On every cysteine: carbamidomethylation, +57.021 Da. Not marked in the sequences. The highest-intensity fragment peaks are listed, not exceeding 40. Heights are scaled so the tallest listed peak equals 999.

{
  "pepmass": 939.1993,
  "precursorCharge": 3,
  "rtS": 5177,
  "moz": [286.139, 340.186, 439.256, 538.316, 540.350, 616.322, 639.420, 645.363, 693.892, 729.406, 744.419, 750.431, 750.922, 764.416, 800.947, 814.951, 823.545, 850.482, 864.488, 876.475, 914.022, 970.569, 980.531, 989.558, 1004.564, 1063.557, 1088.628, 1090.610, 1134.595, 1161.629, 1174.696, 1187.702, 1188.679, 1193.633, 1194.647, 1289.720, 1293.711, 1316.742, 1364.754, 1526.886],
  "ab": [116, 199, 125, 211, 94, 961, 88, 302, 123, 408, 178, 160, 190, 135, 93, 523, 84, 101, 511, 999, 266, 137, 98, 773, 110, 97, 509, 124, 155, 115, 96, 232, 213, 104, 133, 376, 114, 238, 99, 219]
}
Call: KAQLVVIAHDVDPIEVVLFLPALCR
Match probability: 0.99
Molecular formula: C130H215N33O34S
Precursor error: -2.5 ppm
Backbone bonds with an ion: 14 of 24
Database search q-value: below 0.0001
Protein's organism: Nasonia vitripennis
Precursor neutral mass: 2814.576 Da
What each peak is: {"y(7)": 876.475, "y(5)": 616.322, "y(8)": 989.558, "b(15)^2": 814.951, "b(16)^2": 864.488, "y(9)": 1088.628, "y(6)": 729.406, "b(12)": 1289.720, "b(12)^2": 645.363, "b(17)^2": 914.022, "y(11)": 1316.742, "y(10)": 1187.702, "y(13)": 1526.886, "b(10)^2": 538.316, "int(PIE)": 340.186, "b(14)^2": 750.431, "b(18)^2": 970.569, "int(PIEV)": 439.256, "b(13)^2": 693.892, "b(11)": 1174.696, "b(5)": 540.350, "b(6)": 639.420, "b(8)": 823.545}

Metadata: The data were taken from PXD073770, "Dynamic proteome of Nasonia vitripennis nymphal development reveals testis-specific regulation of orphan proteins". Organism(s): Nasonia vitripennis. The proteins underwent trypsin digestion. Spectrometer: Q Exactive HF.